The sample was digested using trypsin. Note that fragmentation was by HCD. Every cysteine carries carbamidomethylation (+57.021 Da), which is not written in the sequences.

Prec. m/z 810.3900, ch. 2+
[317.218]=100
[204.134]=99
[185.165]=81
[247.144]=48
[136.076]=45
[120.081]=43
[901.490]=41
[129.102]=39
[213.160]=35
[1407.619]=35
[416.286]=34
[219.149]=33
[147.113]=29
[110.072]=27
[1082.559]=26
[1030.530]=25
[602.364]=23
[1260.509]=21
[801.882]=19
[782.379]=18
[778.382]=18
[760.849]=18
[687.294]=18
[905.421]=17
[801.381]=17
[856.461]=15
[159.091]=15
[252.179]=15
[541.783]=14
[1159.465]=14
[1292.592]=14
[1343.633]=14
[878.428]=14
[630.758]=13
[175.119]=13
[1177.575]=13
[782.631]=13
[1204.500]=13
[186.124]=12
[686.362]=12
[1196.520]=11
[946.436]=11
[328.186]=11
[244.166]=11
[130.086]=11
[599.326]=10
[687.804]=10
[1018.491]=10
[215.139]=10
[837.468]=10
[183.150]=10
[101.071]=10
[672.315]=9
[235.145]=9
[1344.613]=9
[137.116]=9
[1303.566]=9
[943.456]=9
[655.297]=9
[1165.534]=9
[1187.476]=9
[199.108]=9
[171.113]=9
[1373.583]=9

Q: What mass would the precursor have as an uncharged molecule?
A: 1618.765 Da, from (m/z − 1.00728) × 2.

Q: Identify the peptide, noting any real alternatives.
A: VLDDM[Oxidation]EGNQWVLGK - confident

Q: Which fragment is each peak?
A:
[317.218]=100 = y3
[204.134]=99 = y2
[185.165]=81 = a2
[247.144]=48 = ?
[136.076]=45 = ?
[120.081]=43 = ?
[901.490]=41 = y8
[129.102]=39 = y1-18
[213.160]=35 = b2
[1407.619]=35 = y12
[416.286]=34 = y4
[219.149]=33 = ?
[147.113]=29 = y1
[110.072]=27 = ?
[1082.559]=26 = ?
[1030.530]=25 = y9
[602.364]=23 = y5
[1260.509]=21 = ?
[801.882]=19 = prec-17(2+)
[782.379]=18 = ?
[778.382]=18 = ?
[760.849]=18 = y13(2+)
[687.294]=18 = ?
[905.421]=17 = ?
[801.381]=17 = prec-18(2+)
[856.461]=15 = ?
[159.091]=15 = imm W
[252.179]=15 = ?
[541.783]=14 = ?
[1159.465]=14 = ?
[1292.592]=14 = y11
[1343.633]=14 = ?
[878.428]=14 = ?
[630.758]=13 = ?
[175.119]=13 = ?
[1177.575]=13 = y10
[782.631]=13 = ?
[1204.500]=13 = b10
[186.124]=12 = y2-18
[686.362]=12 = ?
[1196.520]=11 = ?
[946.436]=11 = ?
[328.186]=11 = b3
[244.166]=11 = ?
[130.086]=11 = y1-17
[599.326]=10 = ?
[687.804]=10 = ?
[1018.491]=10 = ?
[215.139]=10 = ?
[837.468]=10 = ?
[183.150]=10 = ?
[101.071]=10 = imm Q
[672.315]=9 = ?
[235.145]=9 = ?
[1344.613]=9 = ?
[137.116]=9 = ?
[1303.566]=9 = b11
[943.456]=9 = ?
[655.297]=9 = b6-64
[1165.534]=9 = ?
[1187.476]=9 = b10-17
[199.108]=9 = ?
[171.113]=9 = int. LG
[1373.583]=9 = ?

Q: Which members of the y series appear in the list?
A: y1, y2, y3, y4, y5, y8, y9, y10, y11, y12 and y13.

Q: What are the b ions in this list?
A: b2, b3, b10 and b11.